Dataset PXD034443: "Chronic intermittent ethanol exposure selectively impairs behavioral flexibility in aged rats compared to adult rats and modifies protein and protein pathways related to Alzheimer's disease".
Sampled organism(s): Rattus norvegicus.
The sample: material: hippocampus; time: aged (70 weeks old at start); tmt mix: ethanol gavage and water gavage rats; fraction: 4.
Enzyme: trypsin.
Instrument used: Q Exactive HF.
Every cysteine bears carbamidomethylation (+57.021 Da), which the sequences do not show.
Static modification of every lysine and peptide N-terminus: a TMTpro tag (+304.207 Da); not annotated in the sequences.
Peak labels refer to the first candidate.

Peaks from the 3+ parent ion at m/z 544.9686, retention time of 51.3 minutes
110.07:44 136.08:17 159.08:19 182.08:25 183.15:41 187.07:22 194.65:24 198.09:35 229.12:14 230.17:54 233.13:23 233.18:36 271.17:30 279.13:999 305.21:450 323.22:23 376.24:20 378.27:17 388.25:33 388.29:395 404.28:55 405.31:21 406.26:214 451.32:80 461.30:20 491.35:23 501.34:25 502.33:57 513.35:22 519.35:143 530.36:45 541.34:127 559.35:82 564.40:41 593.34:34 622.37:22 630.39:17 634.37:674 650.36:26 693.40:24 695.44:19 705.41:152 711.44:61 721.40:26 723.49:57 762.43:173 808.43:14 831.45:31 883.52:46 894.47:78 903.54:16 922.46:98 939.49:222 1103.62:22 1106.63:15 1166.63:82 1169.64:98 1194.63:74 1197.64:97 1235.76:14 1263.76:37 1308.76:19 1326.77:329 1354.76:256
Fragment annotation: 136.08 -> immonium Y; 159.08 -> DA-CO internal; 182.08 -> y1; 187.07 -> DA internal; 229.12 -> ID internal; 279.13 -> y2; 305.21 -> cleaved tag; 378.27 -> a1; 406.26 -> b1; 491.35 -> a2; 501.34 -> b2-H2O; 519.35 -> b2; 530.36 -> KP internal; 593.34 -> CK internal; 634.37 -> b3; 650.36 -> GCK internal; 705.41 -> b4; 711.44 -> y3; 721.40 -> AGCK internal; 762.43 -> b5; 894.47 -> a6; 922.46 -> b6; 1326.77 -> a7; 1354.76 -> b7
Best candidate: TIDAGCKPY
ID confidence: 99%
Not ruled out: none
Chemical formula: C60[13C]14H119N13[15N]4O21S
Mass error: +0.1 ppm
Share of listed intensity explained: 64%
Backbone bonds with an ion: 8 of 8
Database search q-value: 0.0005
Protein: mitogen-activated protein kinase kinase (Map2k6, A0ABK0M3C5)
Position in protein: 212-220
Neutral mass: 1631.884 Da
Termini: one end was not made by the enzyme
Residues the ladder does not order: none